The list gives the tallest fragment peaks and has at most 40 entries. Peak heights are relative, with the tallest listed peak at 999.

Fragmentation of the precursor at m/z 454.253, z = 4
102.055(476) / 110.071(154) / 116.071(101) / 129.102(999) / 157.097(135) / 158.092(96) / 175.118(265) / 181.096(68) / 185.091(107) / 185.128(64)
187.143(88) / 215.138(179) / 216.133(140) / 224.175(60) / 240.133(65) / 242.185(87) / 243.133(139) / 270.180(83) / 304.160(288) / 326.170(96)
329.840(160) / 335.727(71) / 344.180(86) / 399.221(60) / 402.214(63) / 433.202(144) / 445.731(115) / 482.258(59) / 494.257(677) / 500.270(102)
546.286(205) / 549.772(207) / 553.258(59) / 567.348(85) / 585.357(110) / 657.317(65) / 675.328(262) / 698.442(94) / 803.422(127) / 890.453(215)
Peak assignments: {"494.257": "y8++", "102.055": "Imm-E", "304.160": "y2", "175.118": "y1", "675.328": "y5", "890.453": "y7", "549.772": "y9-H2O++", "546.286": "y4", "215.138": "int. TL", "329.840": "y8+++", "433.202": "y3", "216.133": "int. SK", "243.133": "int. IE", "157.097": "int. PS-CO", "803.422": "y6", "445.731": "y7++", "585.357": "b5", "185.091": "int. PS", "500.270": "int. KEIE", "158.092": "y1-NH3", "326.170": "int. IET-H2O", "698.442": "b6", "187.143": "int. TL-CO", "242.185": "b2", "344.180": "int. IET", "567.348": "b5-H2O", "657.317": "y5-H2O", "402.214": "y6++", "224.175": "b2-H2O"}
Leading candidate: IKIETLEPSKEIEER (very likely, 95%)
Monoisotopic mass: 1812.9833 Da
Intensity explained: 73%
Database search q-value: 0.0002
Residues whose order the peaks leave open: I1-K2, I3-T5

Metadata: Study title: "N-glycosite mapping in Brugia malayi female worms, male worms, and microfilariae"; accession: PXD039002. The biological material was derived from Brugia malayi. The proteins underwent trypsin digestion. Run on Q Exactive.